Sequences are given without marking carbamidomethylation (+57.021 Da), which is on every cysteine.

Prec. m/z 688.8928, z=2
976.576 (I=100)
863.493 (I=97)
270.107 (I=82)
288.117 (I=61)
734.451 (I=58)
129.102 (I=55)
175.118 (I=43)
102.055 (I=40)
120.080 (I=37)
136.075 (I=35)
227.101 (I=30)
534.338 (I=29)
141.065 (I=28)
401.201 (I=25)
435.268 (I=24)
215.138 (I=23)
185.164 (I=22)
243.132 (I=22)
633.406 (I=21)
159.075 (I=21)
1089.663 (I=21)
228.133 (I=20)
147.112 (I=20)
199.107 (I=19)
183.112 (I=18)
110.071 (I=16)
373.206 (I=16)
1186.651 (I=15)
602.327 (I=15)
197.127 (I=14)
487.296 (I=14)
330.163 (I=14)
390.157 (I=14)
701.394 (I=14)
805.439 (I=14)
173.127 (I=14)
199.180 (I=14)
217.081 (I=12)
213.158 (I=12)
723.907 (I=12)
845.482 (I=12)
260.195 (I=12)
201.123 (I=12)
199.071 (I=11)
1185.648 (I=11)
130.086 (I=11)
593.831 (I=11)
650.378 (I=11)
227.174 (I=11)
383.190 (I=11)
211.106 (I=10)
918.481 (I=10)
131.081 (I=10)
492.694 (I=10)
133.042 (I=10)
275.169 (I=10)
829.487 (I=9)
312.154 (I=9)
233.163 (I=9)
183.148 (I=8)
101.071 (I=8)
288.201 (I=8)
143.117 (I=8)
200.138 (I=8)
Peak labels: 175.12 (y1 +R); 288.20 (y2 +I); 435.27 (y3 +F); 534.34 (y4 +V); 633.41 (y5 +V); 734.45 (y6 +T); 863.49 (y7 +E); 976.58 (y8 +L); 1089.66 (y9 +I); 159.08 (b2 +AS); 288.12 (b3 +E); 401.20 (b4 +I); 845.48 (y7-H2O); 141.07 (b2-H2O); 270.11 (b3-H2O); 383.19 (b4-H2O); 131.08 (a2); 373.21 (a4); 173.13 (int(TV-CO)); 183.11 (int(TV-H2O)); 199.07 (int(SE-H2O)); 199.18 (int(IL-CO)); 201.12 (int(TV)); 215.14 (int(EI-CO)); 217.08 (int(SE)); 227.17 (int(IL)); 243.13 (int(EI)); 312.15 (int(SEI-H2O)); 330.16 (int(SEI)); 102.06 (E immonium); 120.08 (F immonium)
Interpretation: ASEILETVVFIR
Chance of being right: 50%
Alternative assignments: ASEILETVVFLR - 50%
Mass alone cannot separate the I and L versions.
Observed mass: 1375.771 Da
Further peaks fit a co-eluting peptide: INPEYFLGGEIKVDLAGAR (3+), giving 228.13 (b2); 487.30 (y5); 701.39 (y7); 829.49 (y8); 1185.65 (y12)

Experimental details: Organism: Moorella thermoacetica ATCC 39073. The proteins had been digested by trypsin. Note that the data were acquired on Exactive Plus with HCD fragmentation.